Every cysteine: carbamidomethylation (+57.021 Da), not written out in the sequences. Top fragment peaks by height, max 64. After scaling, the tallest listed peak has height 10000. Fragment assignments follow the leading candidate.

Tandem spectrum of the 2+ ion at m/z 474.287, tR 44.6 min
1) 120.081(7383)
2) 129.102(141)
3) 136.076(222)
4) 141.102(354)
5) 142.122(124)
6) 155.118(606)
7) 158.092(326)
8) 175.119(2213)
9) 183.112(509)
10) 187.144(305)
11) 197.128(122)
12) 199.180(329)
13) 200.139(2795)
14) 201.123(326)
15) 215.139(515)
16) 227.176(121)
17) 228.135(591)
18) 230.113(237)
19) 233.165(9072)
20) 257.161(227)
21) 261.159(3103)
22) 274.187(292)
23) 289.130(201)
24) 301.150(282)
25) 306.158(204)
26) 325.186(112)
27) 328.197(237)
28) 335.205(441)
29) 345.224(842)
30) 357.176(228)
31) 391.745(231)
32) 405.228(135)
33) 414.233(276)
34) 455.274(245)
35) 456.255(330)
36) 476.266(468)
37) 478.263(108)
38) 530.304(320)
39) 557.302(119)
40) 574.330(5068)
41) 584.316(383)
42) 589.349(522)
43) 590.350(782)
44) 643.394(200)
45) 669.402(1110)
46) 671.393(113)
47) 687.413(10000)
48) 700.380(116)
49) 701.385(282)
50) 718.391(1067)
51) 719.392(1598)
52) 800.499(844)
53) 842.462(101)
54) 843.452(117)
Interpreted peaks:
m/z 175.119: y1 +R
m/z 274.187: y2 +V
m/z 345.224: y3 +A
m/z 574.330: y5 +TQ
m/z 687.413: y6 +L
m/z 800.499: y7 +L
m/z 261.159: b2 +FL
m/z 158.092: y1-NH3
m/z 257.161: y2-NH3
m/z 328.197: y3-NH3
m/z 455.274: y4-H2O
m/z 456.255: y4-NH3
m/z 557.302: y5-NH3
m/z 669.402: y6-H2O
m/z 335.205: y6-H2O^2
m/z 391.745: y7-H2O^2
m/z 233.165: a2
m/z 187.144: int(LT-CO)
m/z 197.128: int(LT-H2O)
m/z 199.180: int(LL-CO)
m/z 215.139: int(LT)
m/z 227.176: int(LL)
m/z 230.113: int(TQ)
m/z 301.150: int(TQA)
m/z 414.233: int(LTQA)
m/z 120.081: immonium F
Shortlist:
- FLLTQAVR (0.99)
Chemical formula: C44H74N12O11
Calculated monoisotopic mass: 946.5600 Da
Share of listed intensity explained: 78%
Bonds covered: 6 of 7
Order not shown by the fragments: T4-Q5

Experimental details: Sample from Homo sapiens. Fragmentation was done with HCD.